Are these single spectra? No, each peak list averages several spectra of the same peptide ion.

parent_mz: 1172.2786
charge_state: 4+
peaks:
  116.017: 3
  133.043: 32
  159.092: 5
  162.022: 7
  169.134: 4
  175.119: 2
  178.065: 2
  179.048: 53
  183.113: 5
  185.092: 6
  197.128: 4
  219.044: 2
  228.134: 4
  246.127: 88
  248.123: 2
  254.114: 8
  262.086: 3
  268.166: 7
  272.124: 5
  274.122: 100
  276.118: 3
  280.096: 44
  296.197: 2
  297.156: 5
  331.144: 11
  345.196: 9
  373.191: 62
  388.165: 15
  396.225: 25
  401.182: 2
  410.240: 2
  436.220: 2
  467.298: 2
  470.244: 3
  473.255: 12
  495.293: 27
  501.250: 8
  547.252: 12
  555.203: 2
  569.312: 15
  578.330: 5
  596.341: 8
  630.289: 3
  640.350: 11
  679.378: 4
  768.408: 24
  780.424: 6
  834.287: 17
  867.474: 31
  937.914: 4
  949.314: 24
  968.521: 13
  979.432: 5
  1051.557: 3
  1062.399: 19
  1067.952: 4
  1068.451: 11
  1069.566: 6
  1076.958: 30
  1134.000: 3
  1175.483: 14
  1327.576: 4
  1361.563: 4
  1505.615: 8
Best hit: C(cam)IVPVAQVTTTSTTDADC(cam)LGGIC(cam)LPSSFQTGSWLLDHC(cam)QETC(cam) [90%]
Chemical formula: C196H309N53O70S5
Monoisotopic mass: 4685.0852 Da
Matched intensity: 90%
From protein: Keratin-associated protein 11-1 (KRTAP11-1, Q8IUC1)
Stretches of unproven order: C1-I2, T11-L24, P25-T30, G31-S32, H37-E40
Identified fragments: 274.122: b2, 246.127: a2, 373.191: b3, 179.048: y1, 280.096: y2, 133.043: a1, 867.474: b8, 1076.958: y18(2+), 495.293: internal PVAQV, 396.225: internal PVAQ, 768.408: b7, 949.314: y7, 1062.399: y8, 834.287: y6, 388.165: internal C(cam)LGG, 569.312: b5, 1175.483: y9, 968.521: b9, 547.252: internal PSSFQ, 640.350: b6, 331.144: internal C(cam)LG, 1068.451: y18-NH3(2+), 345.196: a3, 254.114: internal PSS-H2O, 1505.615: y12, 596.341: internal PVAQVT, 268.166: internal PVA, 1069.566: b10, 185.092: internal PS, 272.124: internal PSS, 159.092: immonium W, 197.128: internal VP, 169.134: internal VP-CO, 1067.952: y18-H2O(2+), 228.134: internal QV, 1361.563: y10, 262.086: y2-H2O, 1051.557: b10-H2O, 470.244: b4, 555.203: internal HC(cam)QE, 296.197: internal VPV

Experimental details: Organism(s): Homo sapiens. Spectra were acquired by HCD fragmentation.